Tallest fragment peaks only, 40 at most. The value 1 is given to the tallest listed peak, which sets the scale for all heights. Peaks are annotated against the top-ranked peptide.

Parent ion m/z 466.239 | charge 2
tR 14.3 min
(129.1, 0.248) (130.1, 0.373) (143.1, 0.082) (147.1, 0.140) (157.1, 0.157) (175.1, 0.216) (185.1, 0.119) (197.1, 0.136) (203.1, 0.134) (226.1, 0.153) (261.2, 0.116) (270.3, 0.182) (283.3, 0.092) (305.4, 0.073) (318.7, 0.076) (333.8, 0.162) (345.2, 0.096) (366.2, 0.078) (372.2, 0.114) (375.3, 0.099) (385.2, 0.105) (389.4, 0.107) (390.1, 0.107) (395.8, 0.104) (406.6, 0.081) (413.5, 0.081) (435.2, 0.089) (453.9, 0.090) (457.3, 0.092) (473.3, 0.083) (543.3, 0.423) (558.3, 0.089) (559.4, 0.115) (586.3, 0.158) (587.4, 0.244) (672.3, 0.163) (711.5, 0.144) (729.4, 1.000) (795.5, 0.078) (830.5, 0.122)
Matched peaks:
y3 385.2
y5 543.3
y6 672.3
y7 729.4
y8 830.5
b2 203.1
a2 175.1
y1 or b2-H2O 185.1
p-H2O^2 457.3
Leading candidate: TTGEGTSLR[+10.0083]
P(correct): 99%
Alternative assignments: none
PTMs: a heavy SILAC label on R9
Molecular formula: C30[13C]6H64N8[15N]4O16
Theoretical neutral mass: 930.4646 Da
Share of listed intensity explained: 38%
Cleavages seen: 5 of 8
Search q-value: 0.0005
Source protein: DNA replication licensing factor MCM6 (MCM6, Q14566)
Order taken from the database: G5-T6, S7-R9

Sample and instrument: The sample under study is from Homo sapiens. Experimental condition: strain: HEK293 Flp-In T-REx; material: whole cell lysate; medium: SILAC DMEM high glucose with 10% dialyzed FBS; time: 72 h after siRNA transfection; silac mix: TRABD siRNA versus non-targeting siRNA. Protease used: trypsin. Instrument = Orbitrap Ascend; fragmentation = HCD. Low-resolution MS/MS; allow 0.5 m/z on fragment masses.